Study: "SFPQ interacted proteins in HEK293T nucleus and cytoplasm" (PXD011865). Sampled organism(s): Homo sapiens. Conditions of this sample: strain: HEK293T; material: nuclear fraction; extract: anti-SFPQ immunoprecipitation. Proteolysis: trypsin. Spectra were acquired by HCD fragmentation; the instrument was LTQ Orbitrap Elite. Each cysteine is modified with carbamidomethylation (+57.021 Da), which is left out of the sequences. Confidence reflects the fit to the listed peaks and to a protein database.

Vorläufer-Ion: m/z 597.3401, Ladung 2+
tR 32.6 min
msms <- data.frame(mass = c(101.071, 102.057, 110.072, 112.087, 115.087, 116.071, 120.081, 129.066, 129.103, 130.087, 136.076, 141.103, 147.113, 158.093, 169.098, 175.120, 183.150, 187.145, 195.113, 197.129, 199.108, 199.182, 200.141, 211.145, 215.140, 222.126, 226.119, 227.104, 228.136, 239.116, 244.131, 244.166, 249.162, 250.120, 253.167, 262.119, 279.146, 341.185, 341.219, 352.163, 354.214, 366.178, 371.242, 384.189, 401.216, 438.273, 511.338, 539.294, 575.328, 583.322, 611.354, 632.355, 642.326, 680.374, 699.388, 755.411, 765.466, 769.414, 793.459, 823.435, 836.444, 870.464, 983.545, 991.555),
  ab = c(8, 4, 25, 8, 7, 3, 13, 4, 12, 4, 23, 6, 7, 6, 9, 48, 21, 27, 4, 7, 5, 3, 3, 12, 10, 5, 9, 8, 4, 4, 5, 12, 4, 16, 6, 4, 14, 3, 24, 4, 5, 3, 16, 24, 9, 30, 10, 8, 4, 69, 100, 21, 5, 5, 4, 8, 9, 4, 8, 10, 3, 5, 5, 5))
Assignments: 175.12 y1 +R | 401.22 y3 +PE | 611.35 y5 +PL | 823.44 y7 +PD | 215.14 b2 +TL | 371.24 b3 +R | 583.32 b5 +PD | 680.37 b6 +P | 793.46 b7 +L | 158.09 y1-NH3 | 384.19 y3-NH3 | 197.13 b2-H2O | 354.21 b3-NH3 | 187.15 a2 | 765.47 a7 | 183.15 int(PL-CO) | 199.11 int(PE-CO) | 211.15 int(PL) | 227.10 int(PE) | 102.06 immonium E | 112.09 immonium R-NH3
Proposed peptide: TLRPDPLPER [high]
Molecular formula: C52H88N16O16
Mass error: +7.7 ppm
Intensity explained: 53%
Backbone bonds with an ion: 6 of 9
Peptide ends: one end was not made by the enzyme